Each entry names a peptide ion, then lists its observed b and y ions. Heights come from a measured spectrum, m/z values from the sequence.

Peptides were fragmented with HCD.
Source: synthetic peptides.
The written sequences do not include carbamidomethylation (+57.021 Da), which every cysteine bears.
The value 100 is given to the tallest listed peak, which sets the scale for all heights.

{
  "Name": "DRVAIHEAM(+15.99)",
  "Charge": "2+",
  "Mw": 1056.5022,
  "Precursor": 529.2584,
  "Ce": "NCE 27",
  "peakList": [[166.053,26,"y1"],[237.090,24,"y2"],[272.135,2,"b2"],[346.696,26,"b6++"],[366.133,9,"y3"],[371.204,1,"b3"],[411.217,82,"b7++"],[442.241,5,"b4"],[446.735,100,"b8++"],[471.745,30,"y8++"],[503.192,21,"y4"],[555.325,32,"b5"],[616.276,3,"y5"],[687.313,2,"y6"],[692.384,32,"b6"],[786.381,3,"y7"],[821.426,19,"b7"],[892.464,9,"b8"]]
}

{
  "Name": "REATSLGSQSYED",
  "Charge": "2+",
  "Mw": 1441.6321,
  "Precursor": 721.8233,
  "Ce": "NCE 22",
  "peakList": [[134.045,6,"y1"],[263.087,79,"y2"],[286.151,7,"b2"],[357.188,16,"b3"],[426.151,40,"y3"],[458.236,27,"b4"],[465.736,10,"b9++"],[509.252,38,"b10++"],[513.183,34,"y4"],[545.268,27,"b5"],[590.783,10,"b11++"],[655.305,100,"b12++"],[658.352,99,"b6"],[715.373,27,"b7"],[728.273,13,"y6"],[785.295,28,"y7"],[802.405,33,"b8"],[898.379,8,"y8"],[930.464,66,"b9"],[985.411,10,"y9"],[1017.496,76,"b10"],[1180.559,75,"b11"]]
}

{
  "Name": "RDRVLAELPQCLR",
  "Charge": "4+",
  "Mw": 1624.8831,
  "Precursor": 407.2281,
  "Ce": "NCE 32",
  "peakList": [[175.119,9,"y1"],[214.622,3,"b3++"],[272.135,1,"b2"],[288.203,6,"y2"],[320.698,4,"b5++"],[337.176,7,"y5++"],[356.217,16,"b6++"],[420.738,100,"b7++"],[448.234,27,"y3"],[477.280,35,"b8++"],[525.806,2,"b9++"],[576.292,15,"y4"],[589.836,1,"b10++"],[673.345,10,"y5"],[711.426,1,"b6"],[840.469,3,"b7"]]
}

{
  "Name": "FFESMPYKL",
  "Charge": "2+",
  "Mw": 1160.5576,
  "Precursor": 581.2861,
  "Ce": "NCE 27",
  "peakList": [[132.102,4,"y1"],[260.197,14,"y2"],[295.144,43,"b2"],[423.260,4,"y3"],[424.187,9,"b3"],[507.752,4,"y8++"],[511.219,5,"b4"],[520.313,48,"y4"],[642.259,4,"b5"],[651.353,13,"y5"],[738.385,42,"y6"],[867.428,100,"y7"],[1014.496,32,"y8"],[1030.470,3,"b8"]]
}

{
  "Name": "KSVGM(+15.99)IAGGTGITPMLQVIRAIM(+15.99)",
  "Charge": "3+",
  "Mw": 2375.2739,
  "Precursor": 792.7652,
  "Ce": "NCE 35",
  "peakList": [[166.053,100,"y1"],[216.134,3,"b2"],[279.137,29,"y2"],[315.203,5,"b3"],[350.174,3,"y3"],[488.250,9,"b11++"],[506.276,25,"y4"],[594.336,38,"y10++"],[595.316,35,"b13++"],[619.360,37,"y5"],[632.344,11,"b6"],[643.842,12,"b14++"],[644.859,14,"y11++"],[703.381,11,"b7"],[709.363,4,"b15++"],[718.428,43,"y6"],[760.402,8,"b8"],[765.905,4,"b16++"],[846.487,45,"y7"],[918.471,8,"b10"],[959.571,27,"y8"],[975.493,35,"b11"],[1014.061,5,"b20++"],[1088.577,17,"b12"],[1090.611,12,"y9"],[1106.121,4,"b22++"],[1187.664,36,"y10"],[1189.625,25,"b13"],[1288.712,4,"y11"]]
}

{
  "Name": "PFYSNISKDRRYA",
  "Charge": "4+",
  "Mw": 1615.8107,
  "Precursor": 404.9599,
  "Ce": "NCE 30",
  "peakList": [[245.128,20,"b2"],[283.164,11,"y4++"],[299.163,1,"y7+++"],[340.677,3,"y5++"],[404.725,12,"y6++"],[408.192,12,"b3"],[448.241,100,"y7++"],[458.237,1,"y11+++"],[495.224,6,"b4"],[504.783,20,"y8++"],[561.804,11,"y9++"],[565.320,7,"y4"],[605.320,41,"y10++"],[609.267,5,"b5"],[686.852,16,"y11++"]]
}

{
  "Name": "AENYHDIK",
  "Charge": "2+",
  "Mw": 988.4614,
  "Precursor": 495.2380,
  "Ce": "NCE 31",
  "peakList": [[147.113,70,"y1"],[201.087,63,"b2"],[260.197,100,"y2"],[315.130,24,"b3"],[375.224,22,"y3"],[395.198,18,"y6++"],[459.719,19,"y7++"],[478.193,4,"b4"],[512.283,50,"y4"],[675.346,37,"y5"],[730.279,81,"b6"],[789.389,98,"y6"],[843.363,11,"b7"],[918.432,17,"y7"]]
}

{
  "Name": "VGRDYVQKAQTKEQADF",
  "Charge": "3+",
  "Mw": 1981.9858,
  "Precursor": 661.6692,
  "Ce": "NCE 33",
  "peakList": [[157.097,12,"b2"],[166.086,79,"y1"],[281.113,33,"y2"],[409.711,9,"b7++"],[428.225,18,"b4"],[509.277,58,"b9++"],[573.307,25,"b10++"],[583.296,12,"y10++"],[591.289,34,"b5"],[623.831,13,"b11++"],[687.878,15,"b12++"],[690.357,100,"b6"],[737.346,12,"y6"],[752.399,13,"b13++"],[818.416,100,"b7"],[838.394,18,"y7"],[851.947,30,"b15++"],[909.461,16,"b16++"],[946.510,21,"b8"],[966.453,15,"y8"],[1037.490,21,"y9"],[1165.585,9,"y10"],[1246.654,7,"b11"]]
}

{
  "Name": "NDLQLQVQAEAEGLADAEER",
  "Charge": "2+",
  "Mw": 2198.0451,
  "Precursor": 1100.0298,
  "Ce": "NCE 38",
  "peakList": [[175.119,31,"y1"],[230.077,61,"b2"],[304.162,38,"y2"],[343.161,80,"b3"],[433.204,5,"y3"],[471.220,38,"b4"],[504.241,100,"y4"],[584.304,19,"b5"],[619.268,14,"y5"],[690.305,19,"y6"],[712.362,5,"b6"],[803.389,5,"y7"],[811.431,4,"b7"],[860.411,48,"y8"],[989.453,14,"y9"],[1060.491,40,"y10"],[1189.533,17,"y11"],[1260.570,37,"y12"],[1388.629,30,"y13"],[1487.697,24,"y14"],[1615.756,5,"y15"]]
}